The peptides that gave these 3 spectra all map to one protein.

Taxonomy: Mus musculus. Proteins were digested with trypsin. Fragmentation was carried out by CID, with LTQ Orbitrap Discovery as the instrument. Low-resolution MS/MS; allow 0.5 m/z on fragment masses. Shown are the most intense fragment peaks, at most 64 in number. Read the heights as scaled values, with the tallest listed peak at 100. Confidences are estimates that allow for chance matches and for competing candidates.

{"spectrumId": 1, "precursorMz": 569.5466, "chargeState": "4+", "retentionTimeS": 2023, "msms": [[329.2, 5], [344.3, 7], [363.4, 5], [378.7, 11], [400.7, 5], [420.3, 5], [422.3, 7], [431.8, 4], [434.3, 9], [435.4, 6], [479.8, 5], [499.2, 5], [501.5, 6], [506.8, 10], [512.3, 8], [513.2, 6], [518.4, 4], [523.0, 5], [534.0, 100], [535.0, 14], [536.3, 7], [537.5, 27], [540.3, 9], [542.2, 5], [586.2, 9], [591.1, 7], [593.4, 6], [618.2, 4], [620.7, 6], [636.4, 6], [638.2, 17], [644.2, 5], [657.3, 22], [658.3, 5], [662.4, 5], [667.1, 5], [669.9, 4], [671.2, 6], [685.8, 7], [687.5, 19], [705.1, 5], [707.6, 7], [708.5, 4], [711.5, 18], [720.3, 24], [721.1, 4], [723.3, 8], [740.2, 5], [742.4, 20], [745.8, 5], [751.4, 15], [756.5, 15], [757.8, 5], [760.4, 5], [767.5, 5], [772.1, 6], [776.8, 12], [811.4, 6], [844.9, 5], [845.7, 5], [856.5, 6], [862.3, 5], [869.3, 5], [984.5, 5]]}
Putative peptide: REATQAVLDKPETLSSDASTR
Match confidence: 0.99
Fragment annotation: 534.0 is y10^2; 720.3 is b13^2; 657.3 is b6; 711.5 is b13-H2O^2; 751.4 is y14-H2O^2; 756.5 is b7; 776.8 is b14^2; 378.7 is b7^2; 586.2 is b5; 540.3 is y15^3; 434.3 is y4; 723.3 is y7; 760.4 is y14^2; 658.3 is b6+i; 984.5 is b9; 669.9 is b12^2

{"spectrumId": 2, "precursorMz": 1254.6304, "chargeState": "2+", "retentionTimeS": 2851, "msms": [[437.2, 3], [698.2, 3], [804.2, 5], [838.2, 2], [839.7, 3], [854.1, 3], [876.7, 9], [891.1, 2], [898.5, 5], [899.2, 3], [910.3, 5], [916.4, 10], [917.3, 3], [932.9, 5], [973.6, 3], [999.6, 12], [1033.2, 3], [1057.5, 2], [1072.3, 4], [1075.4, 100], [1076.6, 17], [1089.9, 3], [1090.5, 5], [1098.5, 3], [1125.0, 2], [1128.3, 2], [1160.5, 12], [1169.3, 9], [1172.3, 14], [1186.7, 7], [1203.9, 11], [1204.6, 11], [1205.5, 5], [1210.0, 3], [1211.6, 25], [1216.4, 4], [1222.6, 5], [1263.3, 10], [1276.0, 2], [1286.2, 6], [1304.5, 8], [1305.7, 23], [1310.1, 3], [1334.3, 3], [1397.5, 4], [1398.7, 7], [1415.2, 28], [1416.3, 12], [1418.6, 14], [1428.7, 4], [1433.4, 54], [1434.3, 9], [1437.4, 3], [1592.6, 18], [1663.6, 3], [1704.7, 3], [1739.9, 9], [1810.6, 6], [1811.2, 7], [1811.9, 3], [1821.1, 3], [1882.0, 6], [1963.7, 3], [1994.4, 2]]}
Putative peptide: VASGQALAAFC(pam)LTEPSSGSDVASIR
Match confidence: 0.90
Fragment annotation: 1075.4 is y11; 1433.4 is b14; 1305.7 is y13; 1592.6 is y15; 1418.6 is y14; 1160.5 is y23-H2O^2; 1204.6 is y12; 1203.9 is b12; 916.4 is b10; 1739.9 is y16; 1434.3 is b14+i; 1304.5 is b13; 1882.0 is y18; 1090.5 is b11; 898.5 is b10-H2O; 1205.5 is y12+i; 804.2 is y8; 917.3 is b10+i; 1963.7 is b20; 1704.7 is b17; 698.2 is b8; 1057.5 is y11-H2O

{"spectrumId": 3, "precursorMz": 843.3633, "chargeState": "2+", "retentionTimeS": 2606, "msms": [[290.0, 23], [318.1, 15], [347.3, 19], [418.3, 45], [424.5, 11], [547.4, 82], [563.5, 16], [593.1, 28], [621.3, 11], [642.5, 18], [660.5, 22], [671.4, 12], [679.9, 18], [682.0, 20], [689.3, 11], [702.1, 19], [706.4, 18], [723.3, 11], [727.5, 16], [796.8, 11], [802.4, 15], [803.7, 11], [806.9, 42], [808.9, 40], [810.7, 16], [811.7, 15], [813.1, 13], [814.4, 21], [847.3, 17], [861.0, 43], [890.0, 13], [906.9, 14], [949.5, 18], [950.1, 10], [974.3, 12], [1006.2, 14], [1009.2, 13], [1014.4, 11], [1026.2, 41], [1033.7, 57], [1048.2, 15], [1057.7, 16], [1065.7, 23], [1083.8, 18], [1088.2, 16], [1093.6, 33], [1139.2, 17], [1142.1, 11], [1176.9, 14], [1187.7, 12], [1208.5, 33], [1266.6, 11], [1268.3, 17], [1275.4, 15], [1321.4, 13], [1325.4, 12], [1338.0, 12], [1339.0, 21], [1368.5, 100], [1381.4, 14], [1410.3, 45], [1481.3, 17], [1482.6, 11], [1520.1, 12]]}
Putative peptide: (cam)-M(ox)LC(cam)DSWC(cam)IEAATR
Match confidence: 0.90
Fragment annotation: 1368.5 is y11; 547.4 is y5; 418.3 is y4; 1410.3 is b11; 1026.2 is b7; 1093.6 is y9; 1208.5 is y10; 593.1 is b4; 290.0 is a2; 660.5 is y6; 347.3 is y3; 1139.2 is b8; 1268.3 is b9; 802.4 is y7-H2O; 318.1 is b2; 1321.4 is b10-H2O

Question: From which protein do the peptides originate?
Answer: Very long-chain specific acyl-CoA dehydrogenase, mitochondrial (Acadvl, P50544).

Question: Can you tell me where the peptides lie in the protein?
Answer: REATQAVLDKPETLSSDASTR (43-63), VASGQALAAFCLTEPSSGSDVASIR (206-230), MLCDSWCIEAATR (602-614).

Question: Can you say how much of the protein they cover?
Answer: That is 59 of 656 residues, so 9%.